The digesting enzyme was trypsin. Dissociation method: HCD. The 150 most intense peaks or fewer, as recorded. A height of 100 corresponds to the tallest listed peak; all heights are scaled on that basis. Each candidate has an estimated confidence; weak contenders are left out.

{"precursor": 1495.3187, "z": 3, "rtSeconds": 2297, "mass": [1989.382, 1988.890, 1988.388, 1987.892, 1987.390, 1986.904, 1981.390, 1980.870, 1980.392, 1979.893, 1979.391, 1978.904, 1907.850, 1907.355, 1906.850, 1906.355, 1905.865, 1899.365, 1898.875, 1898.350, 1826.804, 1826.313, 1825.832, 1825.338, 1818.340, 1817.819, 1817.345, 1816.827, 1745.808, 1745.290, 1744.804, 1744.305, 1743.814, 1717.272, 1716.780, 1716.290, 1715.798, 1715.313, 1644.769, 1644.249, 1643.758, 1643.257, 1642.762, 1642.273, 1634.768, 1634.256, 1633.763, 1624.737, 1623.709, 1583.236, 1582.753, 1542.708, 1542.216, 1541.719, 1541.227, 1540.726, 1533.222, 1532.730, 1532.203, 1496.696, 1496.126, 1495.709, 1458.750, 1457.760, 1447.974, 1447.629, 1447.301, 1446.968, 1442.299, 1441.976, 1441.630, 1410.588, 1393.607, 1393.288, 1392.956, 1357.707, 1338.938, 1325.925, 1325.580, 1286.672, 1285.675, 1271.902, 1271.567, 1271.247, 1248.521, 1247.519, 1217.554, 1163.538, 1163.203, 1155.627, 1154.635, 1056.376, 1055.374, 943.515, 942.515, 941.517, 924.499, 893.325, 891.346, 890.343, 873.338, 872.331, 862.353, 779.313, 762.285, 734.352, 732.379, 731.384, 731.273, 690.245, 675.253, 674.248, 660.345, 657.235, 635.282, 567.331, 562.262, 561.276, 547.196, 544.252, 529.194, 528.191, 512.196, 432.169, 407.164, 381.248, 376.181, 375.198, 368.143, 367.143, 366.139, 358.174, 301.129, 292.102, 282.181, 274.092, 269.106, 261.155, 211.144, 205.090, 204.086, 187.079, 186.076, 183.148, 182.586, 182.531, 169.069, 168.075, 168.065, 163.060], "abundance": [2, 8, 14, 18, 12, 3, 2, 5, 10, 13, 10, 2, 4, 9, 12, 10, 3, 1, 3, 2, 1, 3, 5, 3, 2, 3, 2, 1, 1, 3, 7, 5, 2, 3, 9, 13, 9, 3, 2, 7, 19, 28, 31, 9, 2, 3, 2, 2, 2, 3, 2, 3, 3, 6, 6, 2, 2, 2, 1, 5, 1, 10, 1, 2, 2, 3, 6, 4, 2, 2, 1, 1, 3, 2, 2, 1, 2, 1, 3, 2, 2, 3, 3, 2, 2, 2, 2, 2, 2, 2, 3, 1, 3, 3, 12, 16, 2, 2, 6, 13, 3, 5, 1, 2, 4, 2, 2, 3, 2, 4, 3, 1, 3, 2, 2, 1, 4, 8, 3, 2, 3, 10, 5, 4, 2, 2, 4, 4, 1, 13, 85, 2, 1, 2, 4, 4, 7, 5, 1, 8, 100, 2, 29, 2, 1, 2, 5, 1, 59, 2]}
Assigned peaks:
| m/z | ion |
|---|---|
| 168.065 | HexNAc-2H2O oxonium |
| 169.069 | HexNAc-2H2O oxonium iso1 |
| 183.148 | internal PI-CO |
| 186.076 | HexNAc-H2O oxonium |
| 187.079 | HexNAc-H2O oxonium iso1 |
| 204.086 | HexNAc oxonium |
| 205.090 | HexNAc oxonium iso1 |
| 211.144 | internal PI |
| 261.155 | y3 |
| 269.106 | b2 |
| 282.181 | internal PIA |
| 301.129 | internal HY |
| 358.174 | y4-NH3 |
| 366.139 | HexHexNAc oxonium |
| 367.143 | HexHexNAc oxonium iso1 |
| 368.143 | HexHexNAc oxonium iso2 |
| 375.198 | y4 |
| 381.248 | internal VPIA |
| 432.169 | b3 |
| 512.196 | HexHexNAcFuc oxonium |
| 528.191 | Hex2HexNAc oxonium |
| 529.194 | Hex2HexNAc oxonium iso1 |
| 544.252 | y5-NH3 |
| 547.196 | b4 |
| 561.276 | y5 |
| 567.331 | internal PIAVW |
| 635.282 | internal PPYYN |
| 660.345 | y6 |
| 675.253 | b5 |
| 731.384 | y7 |
| 734.352 | internal PPYYNV |
| 762.285 | b6 |
| 862.353 | a7 |
| 872.331 | b7-H2O |
| 873.338 | b7-H2O iso1 |
| 890.343 | b7 |
| 891.346 | b7 iso1 |
| 924.499 | y9-NH3 |
| 941.517 | y9 |
| 942.515 | y9 iso1 |
| 943.515 | y9 iso2 |
| 1154.635 | y11 |
| 1247.519 | b10 |
| 1248.521 | b10 iso1 |
| 1285.675 | y12 |
| 1286.672 | y12 iso1 |
| 1410.588 | b11 |
| 1457.760 | y14 |
| 1540.726 | Y0^2 |
| 1541.227 | Y0^2 iso1 |
| 1541.719 | Y0^2 iso2 |
| 1542.216 | Y0^2 iso3 |
| 1642.273 | Y1^2 |
| 1642.762 | Y1^2 iso1 |
| 1643.257 | Y1^2 iso2 |
| 1643.758 | Y1^2 iso3 |
| 1743.814 | Y2^2 |
| 1744.305 | Y2^2 iso1 |
| 1744.804 | Y2^2 iso2 |
| 1816.827 | Y2+Fuc^2 |
| 1905.865 | Y4^2 |
| 1906.355 | Y4^2 iso1 |
| 1906.850 | Y4^2 iso2 |
| 1907.355 | Y4^2 iso3 |
Putative IDs:
  MHYDQSQPPYYNVTAMNVPIAVWNGGK plus an N-glycan near 1404 Da; its composition is open - probable, 90%